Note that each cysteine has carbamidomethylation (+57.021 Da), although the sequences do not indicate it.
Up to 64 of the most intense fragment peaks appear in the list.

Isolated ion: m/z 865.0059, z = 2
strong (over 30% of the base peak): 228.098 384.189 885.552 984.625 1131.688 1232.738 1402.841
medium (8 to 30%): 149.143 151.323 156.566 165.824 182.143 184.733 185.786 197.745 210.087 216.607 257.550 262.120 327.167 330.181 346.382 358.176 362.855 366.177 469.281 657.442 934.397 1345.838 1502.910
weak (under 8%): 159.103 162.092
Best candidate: (+42.01)-ANVGITFVLDQIIRK
Reliability: moderate, 80%
Alternative assignments: -
Precursor neutral mass: 1727.997 Da
Ion assignments: {"657.442": "y5", "885.552": "y7 +LD", "984.625": "y8 +V", "1131.688": "y9 +F", "1232.738": "y10 +T", "1402.841": "y12 +GI", "228.098": "b2 +(+42.01)-AN", "327.167": "b3 +V", "384.189": "b4 +G", "210.087": "b2-H2O", "366.177": "b4-H2O"}

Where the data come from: The specimen is from Flavobacterium johnsoniae UW101. Cells fractionated into membrane, soluble and culture fluid; SDS-PAGE, 12 gel bands excised, in-gel trypsin digestion; label-free LC-MS/MS on Orbitrap Fusion Lumos. Sample conditions: strain: UW101; extract: SDS-PAGE gel bands, trypsin digest. Protease used: trypsin. Acquisition was done on Orbitrap Fusion Lumos.